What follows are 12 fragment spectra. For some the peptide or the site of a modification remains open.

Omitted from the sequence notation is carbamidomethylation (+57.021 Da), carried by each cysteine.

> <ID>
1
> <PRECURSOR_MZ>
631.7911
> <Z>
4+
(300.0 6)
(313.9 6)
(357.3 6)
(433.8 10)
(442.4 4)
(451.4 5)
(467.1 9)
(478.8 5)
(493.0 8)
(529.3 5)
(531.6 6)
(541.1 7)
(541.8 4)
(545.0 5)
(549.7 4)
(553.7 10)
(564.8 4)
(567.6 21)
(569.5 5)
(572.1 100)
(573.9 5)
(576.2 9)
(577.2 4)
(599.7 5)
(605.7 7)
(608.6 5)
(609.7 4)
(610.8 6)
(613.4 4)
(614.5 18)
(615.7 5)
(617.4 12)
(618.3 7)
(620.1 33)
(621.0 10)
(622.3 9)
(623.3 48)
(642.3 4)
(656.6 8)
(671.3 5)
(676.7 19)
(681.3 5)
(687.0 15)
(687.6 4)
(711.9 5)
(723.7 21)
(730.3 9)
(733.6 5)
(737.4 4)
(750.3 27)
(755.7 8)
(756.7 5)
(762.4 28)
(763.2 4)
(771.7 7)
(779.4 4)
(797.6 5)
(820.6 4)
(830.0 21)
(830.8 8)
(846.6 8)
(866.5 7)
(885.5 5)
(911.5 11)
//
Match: unknown

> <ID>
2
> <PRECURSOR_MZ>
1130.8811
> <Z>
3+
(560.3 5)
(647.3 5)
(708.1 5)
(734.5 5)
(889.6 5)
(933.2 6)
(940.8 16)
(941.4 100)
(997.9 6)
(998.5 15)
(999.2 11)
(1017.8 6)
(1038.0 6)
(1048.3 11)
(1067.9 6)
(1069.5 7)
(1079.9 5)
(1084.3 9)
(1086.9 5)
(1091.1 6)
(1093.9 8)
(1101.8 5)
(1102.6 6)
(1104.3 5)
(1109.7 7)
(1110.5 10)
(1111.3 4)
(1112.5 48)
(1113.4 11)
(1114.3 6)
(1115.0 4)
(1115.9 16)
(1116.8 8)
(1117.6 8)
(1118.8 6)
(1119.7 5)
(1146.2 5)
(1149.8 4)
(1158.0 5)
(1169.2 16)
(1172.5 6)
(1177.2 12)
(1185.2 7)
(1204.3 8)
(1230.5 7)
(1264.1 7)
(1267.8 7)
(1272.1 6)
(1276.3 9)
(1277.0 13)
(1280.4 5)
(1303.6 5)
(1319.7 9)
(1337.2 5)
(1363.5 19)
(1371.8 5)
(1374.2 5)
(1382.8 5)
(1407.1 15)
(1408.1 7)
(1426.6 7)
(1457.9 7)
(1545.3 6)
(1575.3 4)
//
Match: not identified

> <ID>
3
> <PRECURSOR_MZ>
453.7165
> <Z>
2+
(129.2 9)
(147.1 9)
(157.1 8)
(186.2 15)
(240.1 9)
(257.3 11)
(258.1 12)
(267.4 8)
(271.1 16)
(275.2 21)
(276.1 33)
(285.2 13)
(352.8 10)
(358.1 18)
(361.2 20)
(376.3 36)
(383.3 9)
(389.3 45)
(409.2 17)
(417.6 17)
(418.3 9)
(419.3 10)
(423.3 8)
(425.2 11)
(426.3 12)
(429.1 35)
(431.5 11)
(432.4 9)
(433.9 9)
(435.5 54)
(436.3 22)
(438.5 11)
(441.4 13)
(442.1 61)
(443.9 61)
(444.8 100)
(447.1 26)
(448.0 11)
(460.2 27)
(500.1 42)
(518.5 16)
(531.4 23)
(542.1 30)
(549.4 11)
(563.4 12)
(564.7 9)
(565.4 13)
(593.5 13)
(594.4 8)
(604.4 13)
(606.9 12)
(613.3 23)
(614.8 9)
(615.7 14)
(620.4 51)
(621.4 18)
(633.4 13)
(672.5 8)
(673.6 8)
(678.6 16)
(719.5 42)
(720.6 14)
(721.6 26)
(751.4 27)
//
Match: CLDEIEK
Estimated probability: 85%
Runners-up: EDMAALEK 10%
The evidence is split between these peptides.
Assigned peaks, assuming the first: 147.1 -> y1 | 276.1 -> y2 | 633.4 -> y5 | 129.2 -> y1-H2O | 500.1 -> b4-H2O | 613.3 -> b5-H2O | 361.2 -> a3 | 389.3 -> y3 or b3 | 444.8 -> prec-H2O^2

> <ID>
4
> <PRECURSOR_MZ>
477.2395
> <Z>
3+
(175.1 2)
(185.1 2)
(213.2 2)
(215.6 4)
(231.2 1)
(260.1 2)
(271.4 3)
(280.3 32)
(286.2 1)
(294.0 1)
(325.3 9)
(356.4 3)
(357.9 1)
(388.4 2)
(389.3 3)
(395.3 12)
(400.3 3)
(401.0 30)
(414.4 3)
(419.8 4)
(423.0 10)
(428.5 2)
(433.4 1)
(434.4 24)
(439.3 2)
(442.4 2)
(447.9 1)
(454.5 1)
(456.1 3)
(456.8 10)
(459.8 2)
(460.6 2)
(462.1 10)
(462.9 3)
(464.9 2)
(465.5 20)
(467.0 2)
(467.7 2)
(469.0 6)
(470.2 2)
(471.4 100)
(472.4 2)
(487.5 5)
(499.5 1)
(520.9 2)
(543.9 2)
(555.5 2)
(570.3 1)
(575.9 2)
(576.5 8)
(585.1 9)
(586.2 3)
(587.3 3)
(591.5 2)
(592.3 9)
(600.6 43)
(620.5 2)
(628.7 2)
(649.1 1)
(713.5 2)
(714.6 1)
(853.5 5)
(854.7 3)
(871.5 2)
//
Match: not identified

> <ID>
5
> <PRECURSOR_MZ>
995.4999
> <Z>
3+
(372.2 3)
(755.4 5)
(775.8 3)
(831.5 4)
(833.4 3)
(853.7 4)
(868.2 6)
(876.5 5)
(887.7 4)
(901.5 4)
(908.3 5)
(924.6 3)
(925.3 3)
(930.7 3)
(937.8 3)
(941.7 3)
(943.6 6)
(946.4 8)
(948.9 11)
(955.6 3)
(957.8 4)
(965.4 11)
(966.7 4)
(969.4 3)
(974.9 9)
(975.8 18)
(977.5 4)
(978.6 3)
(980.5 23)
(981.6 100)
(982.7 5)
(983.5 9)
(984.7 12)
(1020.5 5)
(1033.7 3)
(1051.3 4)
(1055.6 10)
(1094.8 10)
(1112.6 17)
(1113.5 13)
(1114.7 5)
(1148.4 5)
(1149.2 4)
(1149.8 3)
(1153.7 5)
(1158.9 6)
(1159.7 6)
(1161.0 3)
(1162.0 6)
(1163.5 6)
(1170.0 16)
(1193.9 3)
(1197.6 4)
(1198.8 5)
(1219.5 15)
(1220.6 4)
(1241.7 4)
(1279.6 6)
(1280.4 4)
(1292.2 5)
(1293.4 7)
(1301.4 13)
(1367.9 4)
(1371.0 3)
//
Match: no confident match

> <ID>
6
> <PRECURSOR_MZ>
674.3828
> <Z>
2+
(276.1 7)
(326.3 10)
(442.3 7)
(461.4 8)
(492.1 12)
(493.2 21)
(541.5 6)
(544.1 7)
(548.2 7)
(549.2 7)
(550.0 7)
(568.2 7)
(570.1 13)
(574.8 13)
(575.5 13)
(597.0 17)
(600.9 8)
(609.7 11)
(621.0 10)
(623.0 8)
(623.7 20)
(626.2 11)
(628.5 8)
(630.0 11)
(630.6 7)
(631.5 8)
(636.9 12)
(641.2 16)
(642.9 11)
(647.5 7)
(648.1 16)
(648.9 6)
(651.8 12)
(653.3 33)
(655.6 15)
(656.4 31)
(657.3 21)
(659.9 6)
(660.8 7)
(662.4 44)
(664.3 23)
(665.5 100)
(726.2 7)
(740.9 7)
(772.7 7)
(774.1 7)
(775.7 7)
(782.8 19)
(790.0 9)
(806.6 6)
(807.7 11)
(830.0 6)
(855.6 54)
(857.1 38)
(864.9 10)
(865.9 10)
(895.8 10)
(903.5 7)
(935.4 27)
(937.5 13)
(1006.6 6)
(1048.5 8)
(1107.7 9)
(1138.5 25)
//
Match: unidentified

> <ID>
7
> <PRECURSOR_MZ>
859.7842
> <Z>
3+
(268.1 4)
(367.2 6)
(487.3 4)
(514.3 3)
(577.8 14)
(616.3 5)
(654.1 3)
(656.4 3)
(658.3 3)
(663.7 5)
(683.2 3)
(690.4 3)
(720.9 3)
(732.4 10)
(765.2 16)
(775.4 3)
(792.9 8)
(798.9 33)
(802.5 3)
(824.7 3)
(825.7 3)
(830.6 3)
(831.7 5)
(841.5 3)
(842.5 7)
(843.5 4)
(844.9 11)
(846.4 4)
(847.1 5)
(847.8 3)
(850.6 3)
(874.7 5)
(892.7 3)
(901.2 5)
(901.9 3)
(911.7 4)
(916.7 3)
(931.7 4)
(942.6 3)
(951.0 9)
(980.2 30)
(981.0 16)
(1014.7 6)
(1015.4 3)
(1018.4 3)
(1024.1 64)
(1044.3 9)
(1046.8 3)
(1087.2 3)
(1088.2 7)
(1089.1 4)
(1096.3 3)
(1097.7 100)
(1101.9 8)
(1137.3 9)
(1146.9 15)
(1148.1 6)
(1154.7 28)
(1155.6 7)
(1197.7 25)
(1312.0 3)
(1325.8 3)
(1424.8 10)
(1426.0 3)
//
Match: no confident match

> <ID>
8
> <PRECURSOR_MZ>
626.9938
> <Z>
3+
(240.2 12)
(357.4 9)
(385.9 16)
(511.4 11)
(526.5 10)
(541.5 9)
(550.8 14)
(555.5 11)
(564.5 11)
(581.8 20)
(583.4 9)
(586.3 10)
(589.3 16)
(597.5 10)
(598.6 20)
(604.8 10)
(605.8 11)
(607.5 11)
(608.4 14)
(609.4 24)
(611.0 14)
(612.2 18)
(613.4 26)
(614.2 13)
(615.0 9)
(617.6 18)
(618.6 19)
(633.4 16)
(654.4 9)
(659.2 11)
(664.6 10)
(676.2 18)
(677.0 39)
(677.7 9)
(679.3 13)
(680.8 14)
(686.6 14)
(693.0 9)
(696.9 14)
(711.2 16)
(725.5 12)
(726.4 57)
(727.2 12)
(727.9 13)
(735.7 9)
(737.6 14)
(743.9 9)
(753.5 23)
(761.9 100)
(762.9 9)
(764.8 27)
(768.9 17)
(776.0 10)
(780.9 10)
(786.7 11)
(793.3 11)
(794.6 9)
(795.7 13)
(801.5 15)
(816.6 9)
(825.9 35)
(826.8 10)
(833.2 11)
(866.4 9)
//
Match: unknown

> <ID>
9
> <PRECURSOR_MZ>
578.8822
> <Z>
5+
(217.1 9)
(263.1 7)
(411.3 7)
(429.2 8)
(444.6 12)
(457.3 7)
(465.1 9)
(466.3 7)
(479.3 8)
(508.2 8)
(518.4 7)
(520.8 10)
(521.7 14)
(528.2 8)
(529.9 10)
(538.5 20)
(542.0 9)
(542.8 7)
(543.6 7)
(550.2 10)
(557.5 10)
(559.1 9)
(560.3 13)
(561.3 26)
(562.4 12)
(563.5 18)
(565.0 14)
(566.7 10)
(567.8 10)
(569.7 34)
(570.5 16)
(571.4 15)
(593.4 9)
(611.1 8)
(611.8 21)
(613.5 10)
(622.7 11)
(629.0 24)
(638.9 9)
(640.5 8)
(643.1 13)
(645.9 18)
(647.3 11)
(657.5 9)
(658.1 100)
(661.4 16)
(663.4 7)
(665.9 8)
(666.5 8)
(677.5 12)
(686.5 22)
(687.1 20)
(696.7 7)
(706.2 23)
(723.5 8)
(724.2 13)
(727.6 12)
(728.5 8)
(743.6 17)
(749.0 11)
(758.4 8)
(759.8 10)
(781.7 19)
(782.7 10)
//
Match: not identified

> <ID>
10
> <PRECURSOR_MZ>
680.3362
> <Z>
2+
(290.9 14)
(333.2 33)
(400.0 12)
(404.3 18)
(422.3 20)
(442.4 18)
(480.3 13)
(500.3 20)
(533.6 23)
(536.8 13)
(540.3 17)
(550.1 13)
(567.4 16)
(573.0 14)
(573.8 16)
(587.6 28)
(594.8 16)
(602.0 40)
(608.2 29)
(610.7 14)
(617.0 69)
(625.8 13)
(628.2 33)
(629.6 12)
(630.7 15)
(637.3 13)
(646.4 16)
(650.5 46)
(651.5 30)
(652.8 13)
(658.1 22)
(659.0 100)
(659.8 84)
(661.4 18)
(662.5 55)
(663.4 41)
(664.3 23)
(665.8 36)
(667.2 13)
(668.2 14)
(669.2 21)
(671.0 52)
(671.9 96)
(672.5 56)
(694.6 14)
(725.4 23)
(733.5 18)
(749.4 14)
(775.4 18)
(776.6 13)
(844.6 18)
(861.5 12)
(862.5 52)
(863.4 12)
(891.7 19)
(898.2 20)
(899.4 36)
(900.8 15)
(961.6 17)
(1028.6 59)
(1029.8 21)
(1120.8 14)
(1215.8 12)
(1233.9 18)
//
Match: (+42.01)-LSRVSS(+79.97)GFGLSK
Estimated probability: 60%
Runners-up: (+42.01)-LSRVS(+79.97)SGFGLSK 25%; (+42.01)-LSRVSSGFGLS(+79.97)K 10%
These differ only in where the modification sits.
Assigned peaks, assuming the first: 404.3 -> y4 | 608.2 -> y6 | 775.4 -> y7 | 862.5 -> y8 | 961.6 -> y9 | 480.3 -> b4-H2O | 567.4 -> b5-H2O | 1028.6 -> b10-H3PO4 | 671.0 -> prec-H2O^2 | 1029.8 -> b10-H3PO4 iso1

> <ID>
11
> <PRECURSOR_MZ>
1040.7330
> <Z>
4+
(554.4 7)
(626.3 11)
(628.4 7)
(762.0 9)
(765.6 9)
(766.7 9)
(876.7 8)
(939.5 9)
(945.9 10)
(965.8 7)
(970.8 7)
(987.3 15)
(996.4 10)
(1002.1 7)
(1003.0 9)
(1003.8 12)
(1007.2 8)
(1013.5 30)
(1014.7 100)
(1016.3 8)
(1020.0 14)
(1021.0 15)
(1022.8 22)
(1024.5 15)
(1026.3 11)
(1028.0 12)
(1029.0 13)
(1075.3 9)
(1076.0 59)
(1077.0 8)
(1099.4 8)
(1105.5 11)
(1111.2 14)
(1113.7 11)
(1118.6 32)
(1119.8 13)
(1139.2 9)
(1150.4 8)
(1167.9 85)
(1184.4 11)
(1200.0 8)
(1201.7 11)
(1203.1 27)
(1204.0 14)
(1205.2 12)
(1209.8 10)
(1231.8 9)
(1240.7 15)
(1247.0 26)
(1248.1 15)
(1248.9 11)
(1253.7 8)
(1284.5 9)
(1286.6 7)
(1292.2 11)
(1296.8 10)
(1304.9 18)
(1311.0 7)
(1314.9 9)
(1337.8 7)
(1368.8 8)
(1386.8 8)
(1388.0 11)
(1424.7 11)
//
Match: unidentified

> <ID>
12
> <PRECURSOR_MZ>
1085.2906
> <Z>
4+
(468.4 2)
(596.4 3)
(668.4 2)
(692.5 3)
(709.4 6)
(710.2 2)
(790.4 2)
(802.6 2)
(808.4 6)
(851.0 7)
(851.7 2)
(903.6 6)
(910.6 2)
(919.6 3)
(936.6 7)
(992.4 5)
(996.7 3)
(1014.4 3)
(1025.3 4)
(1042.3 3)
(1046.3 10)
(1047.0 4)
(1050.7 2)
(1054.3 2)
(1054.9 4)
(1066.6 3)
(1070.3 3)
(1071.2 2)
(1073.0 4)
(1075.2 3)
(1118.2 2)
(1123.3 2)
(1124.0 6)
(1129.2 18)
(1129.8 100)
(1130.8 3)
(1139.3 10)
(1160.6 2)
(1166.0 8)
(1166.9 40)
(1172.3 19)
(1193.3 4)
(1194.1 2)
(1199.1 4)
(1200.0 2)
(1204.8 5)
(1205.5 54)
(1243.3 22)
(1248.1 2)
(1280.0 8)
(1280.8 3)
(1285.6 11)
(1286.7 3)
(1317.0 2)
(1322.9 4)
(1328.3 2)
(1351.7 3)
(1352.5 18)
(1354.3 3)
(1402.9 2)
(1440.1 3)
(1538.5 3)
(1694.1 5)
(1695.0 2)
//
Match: no reliable match

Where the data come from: Origin (species): Mus musculus. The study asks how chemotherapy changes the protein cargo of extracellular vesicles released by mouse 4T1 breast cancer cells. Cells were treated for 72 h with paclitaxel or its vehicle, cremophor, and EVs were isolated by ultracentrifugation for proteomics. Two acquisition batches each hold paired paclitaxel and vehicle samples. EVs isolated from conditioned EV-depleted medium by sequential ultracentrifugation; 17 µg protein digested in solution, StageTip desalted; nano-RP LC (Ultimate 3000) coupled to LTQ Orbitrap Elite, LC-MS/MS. Recorded on LTQ Orbitrap Elite. Fragment tolerance: 0.5 m/z.